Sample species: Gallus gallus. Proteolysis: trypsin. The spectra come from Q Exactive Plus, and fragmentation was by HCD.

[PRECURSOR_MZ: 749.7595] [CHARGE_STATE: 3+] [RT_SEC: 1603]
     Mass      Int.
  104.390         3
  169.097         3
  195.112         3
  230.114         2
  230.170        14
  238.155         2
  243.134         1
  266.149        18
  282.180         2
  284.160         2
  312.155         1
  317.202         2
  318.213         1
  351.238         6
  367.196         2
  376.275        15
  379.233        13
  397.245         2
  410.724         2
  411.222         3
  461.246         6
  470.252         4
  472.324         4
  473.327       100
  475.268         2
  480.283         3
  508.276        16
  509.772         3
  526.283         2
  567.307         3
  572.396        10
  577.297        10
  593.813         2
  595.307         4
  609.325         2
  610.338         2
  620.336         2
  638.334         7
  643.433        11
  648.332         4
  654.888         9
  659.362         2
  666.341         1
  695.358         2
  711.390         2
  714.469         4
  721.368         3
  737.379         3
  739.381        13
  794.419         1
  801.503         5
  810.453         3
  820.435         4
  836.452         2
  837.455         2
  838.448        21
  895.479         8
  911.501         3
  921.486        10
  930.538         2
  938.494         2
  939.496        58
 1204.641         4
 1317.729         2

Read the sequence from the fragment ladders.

The precursor at m/z 749.7595 with charge 3+ has a neutral mass of 2246.257 Da.

y fragments, read from the C-terminus, starting with one water and one proton (19.018):
y1 376.275: +357.257 = K(+229.16)
y2 473.327: +97.052 = P
y3 572.396: +99.069 = V
y4 643.433: +71.037 = A
y5 714.469: +71.036 = A
y6 801.503: +87.034 = S
y7 930.538: +129.035 = E
Gap between the last y ion and the whole peptide (MH+): 1316.73 = a stretch that the mass alone does not identify

With a proton (1.007) as the starting point, the b ladder from the N-terminus reads:
b1 317.202: +316.195 = S with the terminal +229.16
b3 475.268: +158.066 = perhaps A + S, or G + T (order unknown)
b4 638.334: +163.066 = Y
b5 739.381: +101.047 = T
b6 838.448: +99.067 = V
b7 939.496: +101.048 = T
b? 1204.641: +265.145 = a stretch that the mass alone does not identify
b? 1317.729: +113.088 = L/I

These steps get as far as (+229.16)-S<158.066>YTVT<265.145>LESAAVPK(+229.16), leaving the gaps open. L = Leu or Ile.

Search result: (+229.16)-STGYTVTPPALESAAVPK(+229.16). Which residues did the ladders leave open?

The gap of 158.066 is TG, calculated 158.069.
The gap of 265.145 is PPA, calculated 265.143.
Its calculated mass is 2246.256 Da, and the precursor gives 2246.257.

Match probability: 0.99
Annotation:
169.097 int. PA
195.112 int. PP
230.114 int. SAA
230.170 intact tag
243.134 int. LE
266.149 int. PPA
282.180 int. PAL
317.202 b1
367.196 int. TPPA
376.275 y1
379.233 int. PPAL
411.222 int. PALE
473.327 y2
475.268 b3
508.276 int. PPALE
572.396 y3
595.307 int. PPALES
610.338 a4
638.334 b4
643.433 y4
654.888 y11++
711.390 a5
714.469 y5
721.368 b5-H2O
739.381 b5
801.503 y6
810.453 a6
820.435 b6-H2O
838.448 b6
911.501 a7
921.486 b7-H2O
930.538 y7
939.496 b7
1204.641 b10
1317.729 b11